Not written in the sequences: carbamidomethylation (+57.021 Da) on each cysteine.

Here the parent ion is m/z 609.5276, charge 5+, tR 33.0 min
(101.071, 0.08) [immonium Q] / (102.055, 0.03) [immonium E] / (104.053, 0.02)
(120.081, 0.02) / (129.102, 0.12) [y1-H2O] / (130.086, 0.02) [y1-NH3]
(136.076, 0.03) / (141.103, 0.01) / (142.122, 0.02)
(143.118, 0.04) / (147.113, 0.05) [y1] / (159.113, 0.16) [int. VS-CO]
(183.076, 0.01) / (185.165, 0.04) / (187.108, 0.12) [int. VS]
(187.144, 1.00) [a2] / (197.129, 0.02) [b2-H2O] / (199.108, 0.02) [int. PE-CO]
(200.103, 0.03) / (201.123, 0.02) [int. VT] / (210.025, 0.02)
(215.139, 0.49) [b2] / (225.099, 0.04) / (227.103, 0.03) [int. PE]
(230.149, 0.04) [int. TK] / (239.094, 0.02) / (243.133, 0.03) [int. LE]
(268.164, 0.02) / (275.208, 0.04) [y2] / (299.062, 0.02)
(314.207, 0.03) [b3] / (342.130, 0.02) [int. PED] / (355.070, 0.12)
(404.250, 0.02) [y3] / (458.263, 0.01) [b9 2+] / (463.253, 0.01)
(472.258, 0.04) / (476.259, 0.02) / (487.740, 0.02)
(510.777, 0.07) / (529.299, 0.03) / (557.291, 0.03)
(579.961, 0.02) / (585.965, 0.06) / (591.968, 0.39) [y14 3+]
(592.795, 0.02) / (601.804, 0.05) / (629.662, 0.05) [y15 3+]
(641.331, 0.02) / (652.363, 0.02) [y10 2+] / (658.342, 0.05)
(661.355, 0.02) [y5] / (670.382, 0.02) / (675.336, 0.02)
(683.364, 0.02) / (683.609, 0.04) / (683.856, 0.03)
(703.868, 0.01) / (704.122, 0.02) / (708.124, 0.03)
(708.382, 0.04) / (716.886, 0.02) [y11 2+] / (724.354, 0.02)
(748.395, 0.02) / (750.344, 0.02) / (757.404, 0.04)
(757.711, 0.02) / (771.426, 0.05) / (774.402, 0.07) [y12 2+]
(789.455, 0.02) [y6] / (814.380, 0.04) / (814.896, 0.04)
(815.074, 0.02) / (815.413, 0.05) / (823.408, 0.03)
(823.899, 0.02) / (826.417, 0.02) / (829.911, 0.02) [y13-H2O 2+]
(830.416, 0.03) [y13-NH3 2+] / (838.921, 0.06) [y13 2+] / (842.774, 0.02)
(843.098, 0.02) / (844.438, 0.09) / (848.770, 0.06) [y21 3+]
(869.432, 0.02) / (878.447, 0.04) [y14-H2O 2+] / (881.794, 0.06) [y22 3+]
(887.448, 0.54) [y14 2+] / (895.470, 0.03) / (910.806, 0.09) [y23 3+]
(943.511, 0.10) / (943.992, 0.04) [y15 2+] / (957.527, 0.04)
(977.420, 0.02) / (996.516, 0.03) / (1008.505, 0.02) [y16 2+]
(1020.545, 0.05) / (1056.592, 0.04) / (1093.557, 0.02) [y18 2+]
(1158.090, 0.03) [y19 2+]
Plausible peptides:
#1 TLVSVTKEGLELPEDEEEKKKQEEKK [0.99]
Modifications: none
Formula: C131H223N33O49
Monoisotopic mass: 3042.5972 Da
Share of listed intensity explained: 67%
Backbone bonds with an ion: 19 of 25
Source protein: Heat shock protein HSP 90-alpha (HSP90AA1, P07900)
Species: Homo sapiens
Observed mass: 3042.602 Da

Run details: Origin (species): Homo sapiens. Conditions of this sample: strain: HEK293T; medium: DMEM with 10% fetal calf serum and 2 mM glutamine; method: Q Exactive, HCD, label-free. Protease used: trypsin. Fragmentation | HCD.